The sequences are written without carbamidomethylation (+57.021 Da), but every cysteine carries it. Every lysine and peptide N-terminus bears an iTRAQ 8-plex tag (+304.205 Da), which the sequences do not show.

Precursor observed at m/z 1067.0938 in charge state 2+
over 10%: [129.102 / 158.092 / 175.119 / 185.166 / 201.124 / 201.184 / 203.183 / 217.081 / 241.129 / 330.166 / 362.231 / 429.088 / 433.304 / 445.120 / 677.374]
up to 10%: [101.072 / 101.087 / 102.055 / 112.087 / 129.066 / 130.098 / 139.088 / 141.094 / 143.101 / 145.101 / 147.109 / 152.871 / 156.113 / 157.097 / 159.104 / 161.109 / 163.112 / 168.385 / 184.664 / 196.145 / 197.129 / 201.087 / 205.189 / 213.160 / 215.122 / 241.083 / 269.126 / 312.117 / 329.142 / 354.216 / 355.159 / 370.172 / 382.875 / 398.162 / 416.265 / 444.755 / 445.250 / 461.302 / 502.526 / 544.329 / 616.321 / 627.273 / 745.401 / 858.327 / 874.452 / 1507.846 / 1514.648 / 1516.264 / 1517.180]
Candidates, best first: {"GVTDIVITREEAEQIR": "99%"}
Molecular formula: C84[13C]7H157N26[15N]O31 | Monoisotopic mass: 2132.1744 Da | Precursor error: -0.6 ppm | Share of listed intensity explained: 33% | Bond coverage: 8 of 15 | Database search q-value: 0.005 | Protein match: 2-oxoglutarate and iron-dependent oxygenase domain-containing protein 3 (Ogfod3, Q5M843) | Precursor neutral mass: 2132.173 Da | Residues whose order the peaks leave open: T3-D4, I5-R9, A12-E13, Q14-I15
Annotation: 175.119 is y1; 416.265 is y3; 616.321 is y5; 745.401 is y6; 874.452 is y7; 362.231 is b1; 461.302 is b2; 677.374 is b4; 158.092 is y1-NH3; 544.329 is b3-H2O; 433.304 is a2; 329.142 is internal AEQ; 330.166 is internal TDI; 101.072 is Q immonium; 102.055 is E immonium; 112.087 is R-NH3 immonium

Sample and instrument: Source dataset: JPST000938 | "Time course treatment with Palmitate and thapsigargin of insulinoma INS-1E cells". The sample originates from Rattus rattus. Sample conditions: material: INS-1E insulinoma cells; strain: INS-1E. For digestion, trypsin was used. Setup: LTQ Orbitrap Velos, HCD.